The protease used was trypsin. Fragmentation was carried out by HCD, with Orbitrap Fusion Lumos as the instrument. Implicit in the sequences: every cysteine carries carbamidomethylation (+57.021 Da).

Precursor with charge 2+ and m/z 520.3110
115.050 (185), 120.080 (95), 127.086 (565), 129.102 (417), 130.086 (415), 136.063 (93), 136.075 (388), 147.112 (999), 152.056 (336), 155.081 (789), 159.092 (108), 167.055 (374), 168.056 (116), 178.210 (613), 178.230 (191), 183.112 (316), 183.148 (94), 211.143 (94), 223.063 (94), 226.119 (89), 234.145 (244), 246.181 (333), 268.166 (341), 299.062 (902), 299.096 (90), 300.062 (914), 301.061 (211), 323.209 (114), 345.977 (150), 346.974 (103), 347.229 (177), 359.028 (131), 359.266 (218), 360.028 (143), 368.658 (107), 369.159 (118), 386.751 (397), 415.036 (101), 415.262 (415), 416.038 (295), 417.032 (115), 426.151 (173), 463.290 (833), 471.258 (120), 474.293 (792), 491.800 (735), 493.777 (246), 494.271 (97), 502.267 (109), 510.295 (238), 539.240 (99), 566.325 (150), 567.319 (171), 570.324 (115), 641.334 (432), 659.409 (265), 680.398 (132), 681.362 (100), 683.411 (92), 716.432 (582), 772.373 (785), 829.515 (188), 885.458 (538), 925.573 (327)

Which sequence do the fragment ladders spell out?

The 2+ precursor ion, m/z 520.3110, has neutral mass 1038.607 Da.

From the C-terminus, the y series, with water plus one proton (19.018) as its origin:
y1 147.112: +128.094 = K
y2 246.181: +99.069 = V
y3 359.266: +113.085 = L/I
y4 474.293: +115.027 = D
y? 716.432: +242.139 = a gap that fits E + L/I, or K + N (order open)
y? 829.515: +113.083 = L/I
Subtract the last y ion from the whole peptide (MH+): 210.10 = an open gap

b ladder, read from the N-terminal end, beginning with a proton (1.007):
b? 566.325: +565.318 = an open gap
b? 681.362: +115.037 = D
Delta (MH+ - H2O - last b): 340.24 = an open gap

These steps get as far as [210.10]L[242.139]DLVK, leaving the gaps open. I and L are not distinguished.

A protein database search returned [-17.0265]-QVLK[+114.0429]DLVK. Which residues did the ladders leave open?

Gap 210.10 -> [-17.0265]-QV (210.100)
Gap 242.139 -> K[+114.0429] (242.138)
Total: 1038.607 Da calculated, 1038.607 Da from the precursor.

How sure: high
Explained peaks:
129.102	y1-H2O
130.086	y1-NH3
147.112	y1
183.112	a2
246.181	y2
359.266	y3
415.262	y6^2+
471.258	LK[+114.0429]D internal
474.293	y4
566.325	b4
570.324	VLK[+114.0429]D internal
681.362	b5
716.432	y5
829.515	y6